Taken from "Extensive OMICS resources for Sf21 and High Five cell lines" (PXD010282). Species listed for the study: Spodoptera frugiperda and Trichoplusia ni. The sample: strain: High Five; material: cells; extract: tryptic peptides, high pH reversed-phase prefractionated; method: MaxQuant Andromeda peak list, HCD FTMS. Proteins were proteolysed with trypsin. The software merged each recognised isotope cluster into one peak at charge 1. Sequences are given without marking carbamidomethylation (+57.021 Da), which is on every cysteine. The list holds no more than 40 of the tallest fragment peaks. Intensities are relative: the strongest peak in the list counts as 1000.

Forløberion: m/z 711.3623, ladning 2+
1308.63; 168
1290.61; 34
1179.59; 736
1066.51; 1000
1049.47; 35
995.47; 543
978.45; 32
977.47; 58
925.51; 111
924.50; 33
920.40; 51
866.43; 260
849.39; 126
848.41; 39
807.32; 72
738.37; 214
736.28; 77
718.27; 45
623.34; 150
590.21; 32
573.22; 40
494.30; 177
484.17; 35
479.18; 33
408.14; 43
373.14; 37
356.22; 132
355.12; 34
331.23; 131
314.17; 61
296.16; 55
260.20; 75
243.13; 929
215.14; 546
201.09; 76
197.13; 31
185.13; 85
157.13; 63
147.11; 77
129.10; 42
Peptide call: IEIAEQDEYALK
Confidence in the match: near certain, 99%
Formula: C63H100N14O23; Calculated monoisotopic mass: 1420.7086 Da; Error: +1.0 ppm; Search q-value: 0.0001; Taxon: Trichoplusia ni
Marked peaks:
129.10: y1-H2O
147.11: y1
157.13: internal IA-CO
185.13: internal IA
201.09: internal AE
215.14: a2
243.13: b2
260.20: y2
296.16: internal EIA-H2O
314.17: internal EIA
331.23: y3
355.12: internal EQD-H2O
356.22: b3
373.14: internal EQD
408.14: internal DEY
479.18: internal DEYA
494.30: y4
623.34: y5
738.37: y6
848.41: y7-H2O
849.39: y7-NH3
866.43: y7
977.47: y8-H2O
995.47: y8
1049.47: y9-NH3
1066.51: y9
1179.59: y10
1290.61: y11-H2O
1308.63: y11